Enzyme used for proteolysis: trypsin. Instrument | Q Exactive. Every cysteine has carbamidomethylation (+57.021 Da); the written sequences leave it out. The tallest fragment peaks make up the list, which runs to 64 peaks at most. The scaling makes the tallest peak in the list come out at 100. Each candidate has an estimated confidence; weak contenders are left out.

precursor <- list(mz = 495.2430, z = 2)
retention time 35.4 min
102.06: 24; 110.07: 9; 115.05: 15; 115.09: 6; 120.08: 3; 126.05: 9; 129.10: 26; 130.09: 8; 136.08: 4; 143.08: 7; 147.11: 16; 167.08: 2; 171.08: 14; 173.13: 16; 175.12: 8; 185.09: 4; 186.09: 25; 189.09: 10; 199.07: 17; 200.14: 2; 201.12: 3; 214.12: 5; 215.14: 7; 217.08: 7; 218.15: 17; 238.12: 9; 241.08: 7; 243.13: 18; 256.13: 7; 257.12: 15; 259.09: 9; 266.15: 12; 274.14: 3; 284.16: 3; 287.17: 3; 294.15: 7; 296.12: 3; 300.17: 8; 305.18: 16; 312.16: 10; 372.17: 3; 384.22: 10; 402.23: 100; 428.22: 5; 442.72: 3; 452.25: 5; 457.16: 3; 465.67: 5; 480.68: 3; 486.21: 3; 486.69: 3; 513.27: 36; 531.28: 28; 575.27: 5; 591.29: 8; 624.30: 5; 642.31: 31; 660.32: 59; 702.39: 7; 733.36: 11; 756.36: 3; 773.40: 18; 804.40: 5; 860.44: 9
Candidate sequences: {"ESLEEPSAK": "99%"}
Matched intensity: 68%
Cleavages seen: 8 of 8
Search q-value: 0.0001
Measured neutral mass: 988.471 Da
Residues whose order the peaks leave open: none
Assignments: 147.11 y1 | 218.15 y2 | 305.18 y3 | 402.23 y4 | 531.28 y5 | 660.32 y6 | 773.40 y7 | 860.44 y8 | 217.08 b2 | 129.10 y1-H2O | 130.09 y1-NH3 | 200.14 y2-H2O | 201.12 y2-NH3 | 287.17 y3-H2O | 384.22 y4-H2O | 513.27 y5-H2O | 642.31 y6-H2O | 199.07 b2-H2O | 312.16 b3-H2O | 102.06 a1 | 189.09 a2 | 167.08 int(PS-H2O) | 185.09 int(PS) | 215.14 int(LE-CO) | 238.12 int(PSA-H2O) | 241.08 int(EE-H2O) | 243.13 int(LE) | 256.13 int(PSA) | 259.09 int(EE) | 372.17 int(LEE)